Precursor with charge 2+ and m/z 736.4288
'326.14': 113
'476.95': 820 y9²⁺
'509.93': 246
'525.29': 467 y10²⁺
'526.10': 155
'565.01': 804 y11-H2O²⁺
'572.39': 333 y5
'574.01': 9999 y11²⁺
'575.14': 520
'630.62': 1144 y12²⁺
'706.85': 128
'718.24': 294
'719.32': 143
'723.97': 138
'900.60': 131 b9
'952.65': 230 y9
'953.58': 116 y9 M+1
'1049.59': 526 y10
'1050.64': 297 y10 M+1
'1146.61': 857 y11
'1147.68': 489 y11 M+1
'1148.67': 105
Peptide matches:
1. VLLPPPPADKPAEK (highly likely, 90%)
Theoretical neutral mass: 1470.8446 Da
Precursor error: -1.1 ppm
Share of listed intensity explained: 90%
Backbone bonds with an ion: 5 of 13
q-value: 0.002
Species: Mus musculus
Neutral mass: 1470.843 Da
Order not shown by the fragments: V1-L2, P6-D9, K10-K14

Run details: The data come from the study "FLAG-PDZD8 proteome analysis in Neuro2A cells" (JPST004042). The specimen is from Mus musculus. Experimental condition: strain: Neuro2A; material: cells; extract: anti-FLAG immunoprecipitate, SDS-PAGE separated. The digestion used trypsin. The mass spectrometer was LTQ Orbitrap. Fragments were measured at unit resolution, so match them within 0.5 m/z.